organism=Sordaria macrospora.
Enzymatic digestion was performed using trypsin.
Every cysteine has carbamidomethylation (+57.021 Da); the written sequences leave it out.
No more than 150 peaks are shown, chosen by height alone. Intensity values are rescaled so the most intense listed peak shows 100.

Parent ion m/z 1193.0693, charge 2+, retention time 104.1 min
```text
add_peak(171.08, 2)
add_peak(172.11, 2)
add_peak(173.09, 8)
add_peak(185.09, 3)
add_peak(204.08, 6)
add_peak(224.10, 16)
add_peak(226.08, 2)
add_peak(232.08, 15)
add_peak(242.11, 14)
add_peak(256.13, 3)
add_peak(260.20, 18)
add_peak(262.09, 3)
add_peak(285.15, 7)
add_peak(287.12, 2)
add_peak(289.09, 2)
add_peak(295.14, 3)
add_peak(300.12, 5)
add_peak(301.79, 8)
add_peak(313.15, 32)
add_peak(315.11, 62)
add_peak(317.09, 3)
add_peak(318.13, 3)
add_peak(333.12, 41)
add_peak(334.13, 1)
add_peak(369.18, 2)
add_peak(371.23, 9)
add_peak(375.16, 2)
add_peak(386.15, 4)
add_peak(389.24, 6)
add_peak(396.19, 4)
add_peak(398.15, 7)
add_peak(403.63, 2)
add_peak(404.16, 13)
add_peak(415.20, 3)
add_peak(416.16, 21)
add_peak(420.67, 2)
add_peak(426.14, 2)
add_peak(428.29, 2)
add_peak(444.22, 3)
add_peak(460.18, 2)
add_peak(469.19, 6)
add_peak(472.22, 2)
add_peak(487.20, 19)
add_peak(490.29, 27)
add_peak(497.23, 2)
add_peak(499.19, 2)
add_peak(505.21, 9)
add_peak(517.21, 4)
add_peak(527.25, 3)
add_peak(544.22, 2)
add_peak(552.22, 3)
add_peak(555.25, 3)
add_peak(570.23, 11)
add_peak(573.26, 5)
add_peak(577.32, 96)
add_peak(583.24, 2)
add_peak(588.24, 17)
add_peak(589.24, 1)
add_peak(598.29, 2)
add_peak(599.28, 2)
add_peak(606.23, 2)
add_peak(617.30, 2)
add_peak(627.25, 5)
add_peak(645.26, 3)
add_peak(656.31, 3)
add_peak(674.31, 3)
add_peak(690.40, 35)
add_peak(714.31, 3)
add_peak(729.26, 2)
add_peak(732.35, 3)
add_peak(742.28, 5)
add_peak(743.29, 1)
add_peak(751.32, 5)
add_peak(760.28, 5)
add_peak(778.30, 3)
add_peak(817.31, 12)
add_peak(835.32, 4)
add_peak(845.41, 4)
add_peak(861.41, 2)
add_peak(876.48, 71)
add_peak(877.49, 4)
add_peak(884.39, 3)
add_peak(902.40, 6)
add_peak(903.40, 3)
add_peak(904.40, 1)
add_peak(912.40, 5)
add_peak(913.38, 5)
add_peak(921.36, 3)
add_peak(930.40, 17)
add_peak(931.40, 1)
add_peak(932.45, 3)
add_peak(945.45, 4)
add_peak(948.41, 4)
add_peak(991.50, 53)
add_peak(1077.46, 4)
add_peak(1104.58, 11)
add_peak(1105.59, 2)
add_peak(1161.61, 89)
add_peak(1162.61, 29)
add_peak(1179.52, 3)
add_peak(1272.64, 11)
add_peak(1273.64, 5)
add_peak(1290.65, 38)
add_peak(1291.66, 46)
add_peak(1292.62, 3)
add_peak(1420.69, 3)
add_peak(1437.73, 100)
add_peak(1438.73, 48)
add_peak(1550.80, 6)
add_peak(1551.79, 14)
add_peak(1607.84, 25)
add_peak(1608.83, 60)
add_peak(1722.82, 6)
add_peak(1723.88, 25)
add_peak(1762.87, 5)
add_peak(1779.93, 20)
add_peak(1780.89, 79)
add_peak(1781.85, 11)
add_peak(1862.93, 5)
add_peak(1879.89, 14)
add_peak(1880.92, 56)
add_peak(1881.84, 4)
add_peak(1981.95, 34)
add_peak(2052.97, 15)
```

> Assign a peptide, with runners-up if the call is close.
ATCATTGDGLFEGLDWLSTELK
Confidence: very high

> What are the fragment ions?
173.09 = b2; 204.08 = int CA-28; 232.08 = int CA; 260.20 = y2; 262.09 = int TC; 300.12 = int STE-18; 315.11 = b3-18; 318.13 = int STE; 333.12 = b3; 334.13 = b3 M+1; 371.23 = y3-18; 386.15 = b4-18; 389.24 = y3; 404.16 = b4; 472.22 = int GLDW; 487.20 = b5-18; 490.29 = y4; 505.21 = b5; 577.32 = y5; 588.24 = b6-18; 589.24 = b6-18 M+1; 645.26 = b7-18; 690.40 = y6; 760.28 = b8-18; 778.30 = b8; 817.31 = b9-18; 835.32 = b9; 876.48 = y7; 877.49 = y7 M+1; 930.40 = b10-18; 931.40 = b10-18 M+1; 932.45 = y17-17^2+; 948.41 = b10; 991.50 = y8; 1077.46 = b11-18; 1104.58 = y9; 1105.59 = y9 M+1; 1161.61 = y10; 1162.61 = y10 M+1; 1272.64 = y11-18; 1273.64 = y11-18 M+1; 1290.65 = y11; 1291.66 = y11 M+1; 1420.69 = y12-17; 1437.73 = y12; 1438.73 = y12 M+1; 1550.80 = y13; 1607.84 = y14; 1762.87 = y16-17; 1862.93 = y17-18; 1880.92 = y17; 1981.95 = y18; 2052.97 = y19

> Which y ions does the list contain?
y2, y3, y4, y5, y6, y7, y8, y9, y10, y11, y12, y13, y14, y17, y18 and y19.

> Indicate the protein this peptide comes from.
ADP-ribosylation factor (SMACR_01609, A0A8S9A3R3), residues 160 to 181.

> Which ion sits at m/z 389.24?
The signal at m/z 389.24 corresponds to y3, namely the last 3 residues (ELK), charge 1+.

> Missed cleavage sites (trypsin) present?
None.